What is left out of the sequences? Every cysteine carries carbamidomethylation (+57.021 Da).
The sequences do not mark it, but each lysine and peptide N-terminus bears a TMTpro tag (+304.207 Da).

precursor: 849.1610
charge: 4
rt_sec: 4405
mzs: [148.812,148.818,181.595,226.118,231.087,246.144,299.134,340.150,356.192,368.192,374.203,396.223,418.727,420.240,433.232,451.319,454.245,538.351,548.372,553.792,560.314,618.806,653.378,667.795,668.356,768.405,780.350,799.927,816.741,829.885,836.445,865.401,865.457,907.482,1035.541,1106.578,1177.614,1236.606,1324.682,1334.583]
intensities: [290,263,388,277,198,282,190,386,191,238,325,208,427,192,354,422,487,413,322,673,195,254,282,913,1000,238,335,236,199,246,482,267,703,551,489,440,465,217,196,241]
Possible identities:
1) WS[Phospho]PEHNAQPQVALSTEAPSNPDDSK | strong, 90%
Molecular formula: C131[13C]14H224N35[15N]4O52P
Calculated mass: 3392.6171 Da
Precursor error: -0.7 ppm
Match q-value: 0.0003
Precursor neutral mass: 3392.615 Da
Order taken from the database: W1-Q8, P9-Q10, L13-N20
Peak assignments: 667.80 [b8++] | 865.46 [y5] | 451.32 [y1] | 538.35 [y2] | 433.23 [y5++] | 780.35 [b10++] | 653.38 [y3] | 865.40 [b12++] | 618.81 [b8-H3PO4++] | 829.89 [b11++] | 1334.58 [b8] | 768.41 [y4] | 1236.61 [b8-H3PO4] | 396.22 [internal-PQVA] | 560.31 [b2-H3PO4] | 299.13 [internal-PSN]

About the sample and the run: Species: Mus musculus. Sample conditions: strain: Collaborative Cross strains (mixed in multiplex); material: heart; treatment: fasted 6 hours; extract: Fe-NTA phosphopeptide enrichment; multiplexed samples: male and female mice of 58 Collaborative Cross strains plus pooled reference. The protease here was trypsin. These are HCD spectra.